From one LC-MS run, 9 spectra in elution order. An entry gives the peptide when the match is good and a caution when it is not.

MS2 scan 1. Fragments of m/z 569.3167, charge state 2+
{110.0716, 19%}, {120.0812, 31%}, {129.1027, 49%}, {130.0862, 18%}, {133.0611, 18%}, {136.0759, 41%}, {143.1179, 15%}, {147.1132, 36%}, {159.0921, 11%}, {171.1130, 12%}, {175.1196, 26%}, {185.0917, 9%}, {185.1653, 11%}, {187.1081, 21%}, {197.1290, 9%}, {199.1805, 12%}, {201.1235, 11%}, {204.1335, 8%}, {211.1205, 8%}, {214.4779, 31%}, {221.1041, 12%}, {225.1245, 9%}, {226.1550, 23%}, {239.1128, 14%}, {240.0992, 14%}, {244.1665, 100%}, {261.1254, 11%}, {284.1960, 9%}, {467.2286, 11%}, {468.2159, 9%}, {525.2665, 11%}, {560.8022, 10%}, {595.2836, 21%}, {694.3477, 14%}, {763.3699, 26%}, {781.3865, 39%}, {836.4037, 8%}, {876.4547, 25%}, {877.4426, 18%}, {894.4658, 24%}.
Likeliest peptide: QQEVQVS(-h2o)LPK
Estimated probability: 75%
Next best: QQE(-h2o)VQVSLPK [10%]
Localization is not certain.
Fragment matches for the first candidate: y1 at 147.1132, y2 at 244.1665, b7 at 781.3865, b8 at 894.4658, y1-H2O at 129.1027, y1-NH3 at 130.0862, y2-H2O at 226.1550, b2-H2O at 239.1128, b2-NH3 at 240.0992, b4-H2O at 467.2286, b4-NH3 at 468.2159, b5-H2O at 595.2836, b6-H2O at 694.3477, b7-H2O at 763.3699, b8-H2O at 876.4547, b8-NH3 at 877.4426, parent-NH3(2+) at 560.8022

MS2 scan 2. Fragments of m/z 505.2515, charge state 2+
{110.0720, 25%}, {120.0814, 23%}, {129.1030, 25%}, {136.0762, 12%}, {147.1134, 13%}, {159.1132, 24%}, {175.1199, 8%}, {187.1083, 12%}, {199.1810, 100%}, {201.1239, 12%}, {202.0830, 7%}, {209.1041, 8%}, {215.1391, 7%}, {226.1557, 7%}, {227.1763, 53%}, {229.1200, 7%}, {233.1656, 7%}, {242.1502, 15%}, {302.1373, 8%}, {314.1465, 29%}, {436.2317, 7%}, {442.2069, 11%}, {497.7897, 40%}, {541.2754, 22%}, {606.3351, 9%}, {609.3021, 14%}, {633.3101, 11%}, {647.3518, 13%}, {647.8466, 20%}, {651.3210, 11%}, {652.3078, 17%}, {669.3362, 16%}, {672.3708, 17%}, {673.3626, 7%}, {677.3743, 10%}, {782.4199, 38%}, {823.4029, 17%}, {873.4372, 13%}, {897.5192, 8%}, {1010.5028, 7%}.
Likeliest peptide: SVDVFGETR
Estimated probability: 55%
Next best: -
Fragment matches: y1 at 175.1199, y5 at 609.3021, y7 at 823.4029, b2 at 187.1083, b3 at 302.1373, a2 at 159.1132, Imm-F at 120.0814

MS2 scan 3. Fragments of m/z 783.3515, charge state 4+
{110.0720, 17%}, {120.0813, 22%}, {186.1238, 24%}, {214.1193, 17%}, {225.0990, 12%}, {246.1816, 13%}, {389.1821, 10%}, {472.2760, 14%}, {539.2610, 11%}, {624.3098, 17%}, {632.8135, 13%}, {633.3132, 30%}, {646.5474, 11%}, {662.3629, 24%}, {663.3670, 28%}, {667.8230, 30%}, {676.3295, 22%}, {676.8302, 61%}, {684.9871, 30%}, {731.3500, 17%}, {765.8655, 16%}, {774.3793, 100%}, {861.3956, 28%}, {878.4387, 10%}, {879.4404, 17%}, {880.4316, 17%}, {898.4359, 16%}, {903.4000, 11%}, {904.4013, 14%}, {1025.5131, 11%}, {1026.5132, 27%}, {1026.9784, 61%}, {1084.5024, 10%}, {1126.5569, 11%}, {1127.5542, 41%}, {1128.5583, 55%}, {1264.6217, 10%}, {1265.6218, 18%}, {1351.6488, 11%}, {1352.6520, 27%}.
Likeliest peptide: ETGFGGPGSSSNPC(cam)SQTYHGPSIHSEPEVK
Estimated probability: 60%
Next best: -
Fragment matches: y2 at 246.1816, y4 at 472.2760, y16(2+) at 898.4359, y18(2+) at 1026.9784, y18(3+) at 684.9871, y24(3+) at 861.3956, Imm-H at 110.0720, Imm-F at 120.0813

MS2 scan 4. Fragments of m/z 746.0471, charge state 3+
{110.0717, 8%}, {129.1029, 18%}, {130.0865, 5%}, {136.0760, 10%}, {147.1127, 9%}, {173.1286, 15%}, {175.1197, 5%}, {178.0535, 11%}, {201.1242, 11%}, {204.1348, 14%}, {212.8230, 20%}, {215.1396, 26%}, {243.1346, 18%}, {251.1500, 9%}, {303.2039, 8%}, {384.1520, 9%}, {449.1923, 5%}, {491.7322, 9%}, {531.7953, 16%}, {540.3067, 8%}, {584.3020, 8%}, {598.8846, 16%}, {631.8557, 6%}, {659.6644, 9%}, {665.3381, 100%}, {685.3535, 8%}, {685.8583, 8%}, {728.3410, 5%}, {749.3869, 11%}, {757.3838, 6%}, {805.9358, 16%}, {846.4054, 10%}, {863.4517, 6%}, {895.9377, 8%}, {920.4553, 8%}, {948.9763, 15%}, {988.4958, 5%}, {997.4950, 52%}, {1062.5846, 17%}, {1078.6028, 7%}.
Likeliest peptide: IEPGNDLQLDEDRGPAGGVVGK
Estimated probability: 90%
Next best: -
Fragment matches: y1 at 147.1127, y2 at 204.1348, y3 at 303.2039, y14(2+) at 685.3535, y15(2+) at 749.3869, y16(2+) at 805.9358, y17(2+) at 863.4517, y18(2+) at 920.4553, y19(2+) at 948.9763, y20(2+) at 997.4950, y20(3+) at 665.3381, b2 at 243.1346, y1-H2O at 129.1029, y1-NH3 at 130.0865, y20-H2O(2+) at 988.4958, a2 at 215.1396, int. PGND at 384.1520, y14(2+) M+1 at 685.8583

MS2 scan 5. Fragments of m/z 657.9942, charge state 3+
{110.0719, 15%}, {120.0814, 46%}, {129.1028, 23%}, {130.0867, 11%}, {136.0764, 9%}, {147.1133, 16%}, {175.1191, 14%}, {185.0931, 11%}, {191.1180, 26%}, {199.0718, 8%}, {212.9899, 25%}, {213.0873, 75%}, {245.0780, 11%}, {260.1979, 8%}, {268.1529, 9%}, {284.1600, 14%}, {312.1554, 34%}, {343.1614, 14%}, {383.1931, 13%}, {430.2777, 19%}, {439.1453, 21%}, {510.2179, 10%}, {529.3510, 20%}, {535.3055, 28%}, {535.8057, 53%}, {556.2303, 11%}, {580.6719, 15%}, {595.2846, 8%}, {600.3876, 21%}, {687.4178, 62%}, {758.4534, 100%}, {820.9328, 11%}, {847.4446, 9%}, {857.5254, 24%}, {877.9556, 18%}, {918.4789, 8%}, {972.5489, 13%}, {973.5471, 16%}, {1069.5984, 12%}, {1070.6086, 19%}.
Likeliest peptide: DALHEKFPDATEDELLK picked at isotope +1
Estimated probability: 85%
Next best: -
Fragment matches: y1 at 147.1133, y2 at 260.1979, y7 at 847.4446, y8 at 918.4789, y1-H2O at 129.1028, y1-NH3 at 130.0867, Imm-H at 110.0719, Imm-F at 120.0814

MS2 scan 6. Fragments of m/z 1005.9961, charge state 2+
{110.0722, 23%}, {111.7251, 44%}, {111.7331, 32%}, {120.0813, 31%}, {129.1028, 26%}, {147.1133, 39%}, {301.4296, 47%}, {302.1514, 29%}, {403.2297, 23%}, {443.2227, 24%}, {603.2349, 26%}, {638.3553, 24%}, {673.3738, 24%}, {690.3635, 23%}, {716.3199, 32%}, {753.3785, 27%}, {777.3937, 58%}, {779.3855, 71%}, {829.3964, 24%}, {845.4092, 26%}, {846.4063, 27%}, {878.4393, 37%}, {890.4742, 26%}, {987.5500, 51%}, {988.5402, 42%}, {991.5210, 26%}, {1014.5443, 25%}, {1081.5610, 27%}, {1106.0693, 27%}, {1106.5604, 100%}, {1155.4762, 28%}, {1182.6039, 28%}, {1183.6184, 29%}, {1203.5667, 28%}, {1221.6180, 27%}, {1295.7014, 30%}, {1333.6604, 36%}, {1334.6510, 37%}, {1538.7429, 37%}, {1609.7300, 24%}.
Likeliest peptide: DGIDSDIITAGTVN(deam)QVTYK
Estimated probability: 90%
Next best: -
Fragment matches: y1 at 147.1133, y5 at 638.3553, y6 at 753.3785, y10 at 1081.5610, y11 at 1182.6039, y12 at 1295.7014, b6 at 603.2349, b7 at 716.3199, b8 at 829.3964, y1-H2O at 129.1028

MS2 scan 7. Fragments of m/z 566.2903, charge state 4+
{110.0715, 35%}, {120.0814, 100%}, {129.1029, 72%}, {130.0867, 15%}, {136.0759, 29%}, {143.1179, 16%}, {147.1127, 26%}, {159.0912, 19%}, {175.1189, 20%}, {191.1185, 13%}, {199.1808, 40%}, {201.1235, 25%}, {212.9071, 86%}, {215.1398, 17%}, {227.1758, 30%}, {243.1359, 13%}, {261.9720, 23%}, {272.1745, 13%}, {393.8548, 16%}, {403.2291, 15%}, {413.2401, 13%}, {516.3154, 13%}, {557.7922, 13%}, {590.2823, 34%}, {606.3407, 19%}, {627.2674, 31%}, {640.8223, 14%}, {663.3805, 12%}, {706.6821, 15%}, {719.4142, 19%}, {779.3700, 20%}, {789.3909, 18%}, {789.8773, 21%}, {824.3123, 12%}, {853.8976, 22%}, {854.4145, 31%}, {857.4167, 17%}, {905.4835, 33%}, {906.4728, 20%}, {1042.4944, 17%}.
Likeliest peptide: KQWIEGDLLHLEIHC(cam)QDK
Estimated probability: 90%
Next best: -
Fragment matches: y1 at 147.1127, y8 at 1042.4944, y9(2+) at 590.2823, y9(3+) at 393.8548, y13(2+) at 789.3909, b7 at 857.4167, y1-H2O at 129.1029, y1-NH3 at 130.0867, Imm-H at 110.0715, Imm-W at 159.0912

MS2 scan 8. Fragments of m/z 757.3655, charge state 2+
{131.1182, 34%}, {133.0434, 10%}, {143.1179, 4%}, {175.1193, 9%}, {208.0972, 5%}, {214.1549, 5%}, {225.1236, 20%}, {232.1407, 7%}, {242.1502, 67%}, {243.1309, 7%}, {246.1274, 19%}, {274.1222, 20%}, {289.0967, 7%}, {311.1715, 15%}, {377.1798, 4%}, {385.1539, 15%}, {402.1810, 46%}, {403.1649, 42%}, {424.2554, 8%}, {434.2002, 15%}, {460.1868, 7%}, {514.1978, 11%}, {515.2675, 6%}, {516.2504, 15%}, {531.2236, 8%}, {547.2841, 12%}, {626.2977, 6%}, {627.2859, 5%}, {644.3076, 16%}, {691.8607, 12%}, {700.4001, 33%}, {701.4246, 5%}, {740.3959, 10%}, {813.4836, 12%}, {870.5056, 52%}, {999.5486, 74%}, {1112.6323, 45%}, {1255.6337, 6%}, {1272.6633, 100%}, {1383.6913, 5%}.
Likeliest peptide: ADEYLELVEFER picked at isotope +1
Estimated probability: 30%
Next best: SSGAAPTYFRPM(ox)GR [5%]
Different peptides fit this precursor.
Fragment matches for the first candidate: y1 at 175.1193, y3-NH3 at 434.2002

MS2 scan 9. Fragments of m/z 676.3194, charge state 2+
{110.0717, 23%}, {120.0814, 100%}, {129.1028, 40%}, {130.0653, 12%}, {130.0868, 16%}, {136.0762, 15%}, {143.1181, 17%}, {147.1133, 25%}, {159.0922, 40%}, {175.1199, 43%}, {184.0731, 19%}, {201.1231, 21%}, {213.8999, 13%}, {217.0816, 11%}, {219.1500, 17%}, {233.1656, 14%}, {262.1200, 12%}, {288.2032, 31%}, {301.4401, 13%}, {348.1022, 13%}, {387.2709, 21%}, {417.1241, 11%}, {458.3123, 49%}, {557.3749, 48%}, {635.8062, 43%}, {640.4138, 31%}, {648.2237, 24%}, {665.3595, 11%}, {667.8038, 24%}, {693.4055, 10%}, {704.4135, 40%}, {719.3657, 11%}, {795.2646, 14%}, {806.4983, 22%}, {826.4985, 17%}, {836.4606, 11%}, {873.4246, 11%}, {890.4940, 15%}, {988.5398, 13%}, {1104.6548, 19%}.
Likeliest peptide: C(pyrocam)GFNWM(ox)VAVLR
Estimated probability: 70%
Next best: -
Fragment matches: y1 at 175.1199, y2 at 288.2032, y3 at 387.2709, y4 at 458.3123, y5 at 557.3749, y6 at 704.4135, y7 at 890.4940, b3 at 348.1022, b5 at 648.2237, b6 at 795.2646, y6-CH4SO at 640.4138, y7-CH4SO at 826.4985, parent-NH3(2+) at 667.8038, int. FN at 262.1200, Imm-F at 120.0814, Imm-W at 159.0922

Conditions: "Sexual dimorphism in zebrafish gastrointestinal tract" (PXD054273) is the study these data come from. Sampled organism(s): Danio rerio. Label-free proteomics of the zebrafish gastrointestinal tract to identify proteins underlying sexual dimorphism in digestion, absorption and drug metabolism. Enzyme: trypsin. The peptide ions were fragmented by HCD; the mass spectrometer was Q Exactive HF.